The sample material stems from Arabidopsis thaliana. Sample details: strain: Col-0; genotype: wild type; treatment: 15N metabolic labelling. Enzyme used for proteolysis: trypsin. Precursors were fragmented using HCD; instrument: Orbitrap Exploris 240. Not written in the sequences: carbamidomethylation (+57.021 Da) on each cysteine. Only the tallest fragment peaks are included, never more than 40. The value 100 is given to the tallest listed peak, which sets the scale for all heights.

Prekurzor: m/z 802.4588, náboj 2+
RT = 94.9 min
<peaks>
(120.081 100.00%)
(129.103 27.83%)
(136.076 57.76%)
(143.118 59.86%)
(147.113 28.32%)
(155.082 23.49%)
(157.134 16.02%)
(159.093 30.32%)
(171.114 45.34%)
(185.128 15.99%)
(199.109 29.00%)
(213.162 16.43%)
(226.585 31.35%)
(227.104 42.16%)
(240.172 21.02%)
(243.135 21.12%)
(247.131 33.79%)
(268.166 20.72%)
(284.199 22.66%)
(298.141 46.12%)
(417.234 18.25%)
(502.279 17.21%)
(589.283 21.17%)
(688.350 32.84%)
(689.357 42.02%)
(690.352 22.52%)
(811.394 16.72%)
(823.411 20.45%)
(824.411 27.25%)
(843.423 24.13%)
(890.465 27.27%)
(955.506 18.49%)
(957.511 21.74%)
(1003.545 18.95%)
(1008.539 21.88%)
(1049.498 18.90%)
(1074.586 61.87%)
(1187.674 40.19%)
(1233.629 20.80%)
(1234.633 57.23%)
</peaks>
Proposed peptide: YKELQDIIAILGLD, 0.75
Peak labels:
y2 +LD: 247.131
y4 +LG: 417.234
b7: 890.465
b8 +I: 1003.545
b8^2: 502.279
b9 +A: 1074.586
b10 +I: 1187.674
internal ILG: 284.199
imm(Y): 136.076